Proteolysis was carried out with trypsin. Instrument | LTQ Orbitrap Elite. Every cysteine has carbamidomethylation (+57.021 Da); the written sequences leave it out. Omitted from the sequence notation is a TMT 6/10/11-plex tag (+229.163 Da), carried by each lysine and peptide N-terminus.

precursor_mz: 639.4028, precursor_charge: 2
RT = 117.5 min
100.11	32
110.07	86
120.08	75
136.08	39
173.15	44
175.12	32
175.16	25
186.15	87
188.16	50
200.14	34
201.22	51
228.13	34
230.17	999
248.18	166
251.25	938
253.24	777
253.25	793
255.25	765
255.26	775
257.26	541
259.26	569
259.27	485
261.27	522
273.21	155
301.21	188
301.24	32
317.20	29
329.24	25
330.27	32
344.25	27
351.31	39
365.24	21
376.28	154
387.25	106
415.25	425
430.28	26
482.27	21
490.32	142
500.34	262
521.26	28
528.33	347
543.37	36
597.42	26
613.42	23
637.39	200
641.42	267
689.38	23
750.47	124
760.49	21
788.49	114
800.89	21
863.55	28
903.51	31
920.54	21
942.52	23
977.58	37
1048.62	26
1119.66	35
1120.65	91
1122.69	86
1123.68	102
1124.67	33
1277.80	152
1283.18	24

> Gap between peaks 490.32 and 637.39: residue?
Taking the difference yields 147.07, in agreement with phenylalanine (F), residue mass 147.07.

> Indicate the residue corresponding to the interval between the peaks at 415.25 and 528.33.
The match is leucine or isoleucine (L/I): gap 113.08, residue mass 113.08.

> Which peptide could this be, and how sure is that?
ANILFNK
Reliability: almost certain

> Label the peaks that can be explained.
120.08 = imm F, 230.17 = cleaved tag, 273.21 = a1+, 301.21 = b1+, 376.28 = y1+, 387.25 = a2+, 415.25 = b2+, 490.32 = y2+, 500.34 = a3+, 528.33 = b3+, 613.42 = a4+, 637.39 = y3+, 641.42 = b4+, 750.47 = y4+, 760.49 = a5+, 788.49 = b5+, 863.55 = y5+, 1277.80 = parent+

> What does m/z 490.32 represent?
mz=490.32; ion=y2+; description=the last 2 residues (NK), charge 1+

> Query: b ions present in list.
b1, b2, b3, b4 and b5.

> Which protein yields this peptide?
Vitellogenin domain-containing protein (MGAL_10B060088, A0A8B6F476), residues 2794 to 2800.

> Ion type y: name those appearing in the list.
y1, y2, y3, y4 and y5.